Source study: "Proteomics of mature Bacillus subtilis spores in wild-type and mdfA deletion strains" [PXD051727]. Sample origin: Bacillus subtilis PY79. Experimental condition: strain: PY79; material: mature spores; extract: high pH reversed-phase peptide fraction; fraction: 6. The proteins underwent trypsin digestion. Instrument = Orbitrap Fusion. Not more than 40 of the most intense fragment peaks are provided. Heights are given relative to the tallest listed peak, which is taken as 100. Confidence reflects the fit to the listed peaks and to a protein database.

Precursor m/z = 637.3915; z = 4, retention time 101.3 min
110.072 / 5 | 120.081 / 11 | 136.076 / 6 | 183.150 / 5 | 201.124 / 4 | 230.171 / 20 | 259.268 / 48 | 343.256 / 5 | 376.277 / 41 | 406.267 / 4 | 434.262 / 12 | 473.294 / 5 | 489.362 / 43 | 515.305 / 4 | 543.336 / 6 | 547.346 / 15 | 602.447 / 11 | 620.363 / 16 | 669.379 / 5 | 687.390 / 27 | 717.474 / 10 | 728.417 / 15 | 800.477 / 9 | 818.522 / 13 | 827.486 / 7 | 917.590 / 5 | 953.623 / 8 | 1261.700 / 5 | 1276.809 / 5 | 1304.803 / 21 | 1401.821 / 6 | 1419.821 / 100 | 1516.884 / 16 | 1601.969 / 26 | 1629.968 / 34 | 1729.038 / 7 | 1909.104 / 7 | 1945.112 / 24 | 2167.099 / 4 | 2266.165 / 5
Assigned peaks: {"120.081": "Imm-F", "201.124": "internal VT", "230.171": "cleaved tag", "343.256": "b_1", "376.277": "y_1", "473.294": "internal K(+229.16)D", "489.362": "y_2", "543.336": "b_3", "602.447": "y_3", "620.363": "internal FK(+229.16)D", "669.379": "b_5-H2O", "687.390": "b_5", "717.474": "y_4", "800.477": "b_6", "818.522": "y_5", "917.590": "y_6", "1276.809": "a_8", "1304.803": "b_8", "1401.821": "b_9-H2O", "1419.821": "b_9", "1516.884": "b_10", "1601.969": "a_11", "1629.968": "b_11", "1729.038": "b_12", "1945.112": "b_14"}
Top hit: (+229.16)-LAESGIFK(+229.16)DPIVTDILK(+229.16)
Match confidence: almost certain, 99%
Modifications: a TMT 6/10/11-plex tag on the N-terminus, a TMT 6/10/11-plex tag on K8 and a TMT 6/10/11-plex tag on K17 | Monoisotopic mass: 2545.5340 Da | Share of listed intensity explained: 76% | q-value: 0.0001 | Protein match: Peptide methionine sulfoxide reductase MsrA (msrA, P54154) | Organism: Bacillus subtilis | Measured neutral mass: 2545.537 Da | Order not fixed by the main ion series: A2-E3, S4-G5, F7-K8